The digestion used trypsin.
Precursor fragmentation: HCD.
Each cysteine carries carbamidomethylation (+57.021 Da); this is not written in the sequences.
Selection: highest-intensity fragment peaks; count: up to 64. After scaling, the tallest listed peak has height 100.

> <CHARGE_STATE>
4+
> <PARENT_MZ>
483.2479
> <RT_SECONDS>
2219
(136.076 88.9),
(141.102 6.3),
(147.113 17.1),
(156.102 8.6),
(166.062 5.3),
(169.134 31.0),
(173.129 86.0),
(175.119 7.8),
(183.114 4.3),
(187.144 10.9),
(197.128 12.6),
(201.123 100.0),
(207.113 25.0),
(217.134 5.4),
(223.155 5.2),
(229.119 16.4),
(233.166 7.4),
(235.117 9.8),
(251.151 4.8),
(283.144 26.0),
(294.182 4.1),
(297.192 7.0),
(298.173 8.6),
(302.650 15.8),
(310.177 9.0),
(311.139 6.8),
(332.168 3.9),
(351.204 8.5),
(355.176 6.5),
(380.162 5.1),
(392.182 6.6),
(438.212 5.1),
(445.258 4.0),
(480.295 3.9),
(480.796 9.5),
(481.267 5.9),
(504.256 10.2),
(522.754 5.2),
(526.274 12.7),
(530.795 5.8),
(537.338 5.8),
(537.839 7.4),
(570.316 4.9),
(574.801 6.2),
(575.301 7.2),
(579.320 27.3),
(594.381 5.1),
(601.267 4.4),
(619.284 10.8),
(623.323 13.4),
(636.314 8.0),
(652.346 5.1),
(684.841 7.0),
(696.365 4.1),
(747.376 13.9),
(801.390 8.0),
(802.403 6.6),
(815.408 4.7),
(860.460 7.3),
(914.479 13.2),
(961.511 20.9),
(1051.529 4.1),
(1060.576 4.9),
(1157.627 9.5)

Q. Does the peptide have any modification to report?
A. None to report.

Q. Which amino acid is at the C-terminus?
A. K, lysine.

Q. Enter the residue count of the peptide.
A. Number of residues: 16.

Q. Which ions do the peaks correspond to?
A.
| m/z | ion |
|---|---|
| 147.113 | y1 +K |
| 310.177 | y2 +Y |
| 504.256 | y4 +GH |
| 619.284 | y5 +D |
| 747.376 | y6 +K |
| 860.460 | y7 +I |
| 961.511 | y8 +T |
| 481.267 | y8²⁺ |
| 1060.576 | y9 +V |
| 530.795 | y9²⁺ |
| 1157.627 | y10 +P |
| 579.320 | y10²⁺ |
| 696.365 | y12²⁺ +SF |
| 229.119 | b2 +DI |
| 392.182 | b3 +Y |
| 601.267 | y5-H2O |
| 570.316 | y10-H2O²⁺ |
| 802.403 | b14-NH3²⁺ |
| 201.123 | a2 |
| 169.134 | PV-CO internal |
| 197.128 | PV internal |
| 283.144 | YF-CO internal |
| 311.139 | YF internal |
| 438.212 | KDGH internal |
| 136.076 | imm(Y) |

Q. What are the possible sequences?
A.
#1 DIYFSFPVTIKDGHYK (high)